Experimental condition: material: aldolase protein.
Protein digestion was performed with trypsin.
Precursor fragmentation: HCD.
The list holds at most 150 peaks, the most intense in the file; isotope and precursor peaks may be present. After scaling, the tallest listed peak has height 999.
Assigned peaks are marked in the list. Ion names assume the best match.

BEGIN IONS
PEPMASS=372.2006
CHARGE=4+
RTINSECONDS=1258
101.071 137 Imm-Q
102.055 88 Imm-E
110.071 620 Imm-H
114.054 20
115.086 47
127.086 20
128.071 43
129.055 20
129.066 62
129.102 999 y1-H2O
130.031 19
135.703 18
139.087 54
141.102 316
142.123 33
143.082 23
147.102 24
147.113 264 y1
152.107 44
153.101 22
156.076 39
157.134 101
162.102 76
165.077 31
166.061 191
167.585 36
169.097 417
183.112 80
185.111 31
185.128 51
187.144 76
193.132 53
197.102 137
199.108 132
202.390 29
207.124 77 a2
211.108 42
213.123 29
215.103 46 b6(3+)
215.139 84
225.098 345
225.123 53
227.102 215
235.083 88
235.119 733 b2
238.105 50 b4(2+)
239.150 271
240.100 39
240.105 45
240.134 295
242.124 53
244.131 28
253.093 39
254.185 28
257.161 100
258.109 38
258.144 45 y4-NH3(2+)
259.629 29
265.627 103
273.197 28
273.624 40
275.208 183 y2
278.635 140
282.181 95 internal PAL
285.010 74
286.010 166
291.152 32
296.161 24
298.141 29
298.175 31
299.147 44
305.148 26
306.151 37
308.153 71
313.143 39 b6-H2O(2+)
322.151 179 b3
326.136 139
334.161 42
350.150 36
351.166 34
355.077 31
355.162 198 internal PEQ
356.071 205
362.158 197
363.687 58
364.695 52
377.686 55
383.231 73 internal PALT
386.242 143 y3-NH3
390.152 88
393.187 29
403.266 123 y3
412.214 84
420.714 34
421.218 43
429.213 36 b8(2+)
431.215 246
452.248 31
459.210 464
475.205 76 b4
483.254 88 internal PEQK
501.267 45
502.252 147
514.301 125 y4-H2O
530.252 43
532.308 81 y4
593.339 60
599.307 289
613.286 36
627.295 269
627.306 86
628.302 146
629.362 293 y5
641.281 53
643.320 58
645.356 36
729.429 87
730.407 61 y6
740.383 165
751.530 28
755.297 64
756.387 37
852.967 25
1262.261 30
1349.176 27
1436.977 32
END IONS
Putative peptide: PHSH(+15.99)PALTPEQKK
Certainty: 40%
Runners-up: PHSHPALTP(+15.99)EQKK [15%]; PHSHP(+15.99)ALTPEQKK [10%]; other [35%]
Neutral mass: 1484.773 Da